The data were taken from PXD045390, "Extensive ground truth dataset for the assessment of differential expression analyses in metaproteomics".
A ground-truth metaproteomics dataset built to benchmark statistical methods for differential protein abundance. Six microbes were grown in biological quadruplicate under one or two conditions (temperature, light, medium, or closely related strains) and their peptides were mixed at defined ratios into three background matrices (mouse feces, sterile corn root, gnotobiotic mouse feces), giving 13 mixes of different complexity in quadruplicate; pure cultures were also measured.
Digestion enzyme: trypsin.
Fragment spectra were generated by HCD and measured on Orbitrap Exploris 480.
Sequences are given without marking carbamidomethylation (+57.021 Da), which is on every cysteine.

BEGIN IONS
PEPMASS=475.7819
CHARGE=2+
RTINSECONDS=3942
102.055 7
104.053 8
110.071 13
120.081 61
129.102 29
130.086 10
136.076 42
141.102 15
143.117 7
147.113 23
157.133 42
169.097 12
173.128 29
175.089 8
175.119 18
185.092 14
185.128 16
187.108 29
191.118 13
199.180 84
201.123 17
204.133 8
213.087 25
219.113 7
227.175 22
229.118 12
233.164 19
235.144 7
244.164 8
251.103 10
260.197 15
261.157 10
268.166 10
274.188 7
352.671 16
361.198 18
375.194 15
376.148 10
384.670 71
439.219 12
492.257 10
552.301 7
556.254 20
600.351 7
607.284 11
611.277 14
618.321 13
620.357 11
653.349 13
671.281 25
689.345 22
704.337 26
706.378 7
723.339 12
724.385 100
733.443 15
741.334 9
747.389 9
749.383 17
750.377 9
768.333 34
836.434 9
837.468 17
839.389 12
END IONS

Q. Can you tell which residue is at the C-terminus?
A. Lysine, K.

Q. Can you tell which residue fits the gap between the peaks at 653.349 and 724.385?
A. Gap of 71.036 observed, consistent with residue mass 71.037 for alanine (A).

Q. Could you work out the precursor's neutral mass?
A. Result 949.549 Da; calc: (m/z − 1.00728) × 2.

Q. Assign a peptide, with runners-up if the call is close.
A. LIATLYEK
Confidence: 0.99

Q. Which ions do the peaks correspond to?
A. [(147.11, "y1"), (439.22, "y3"), (552.30, "y4"), (653.35, "y5"), (724.39, "y6"), (837.47, "y7"), (227.18, "b2"), (129.10, "y1-H2O"), (130.09, "y1-NH3"), (706.38, "y6-H2O"), (199.18, "a2"), (102.06, "E immonium"), (136.08, "Y immonium")]

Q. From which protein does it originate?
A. Cell surface protein (RL4381, Q1MB17, Rhizobium johnstonii), residues 112 to 119; the same sequence is also encoded elsewhere (other genes: 11).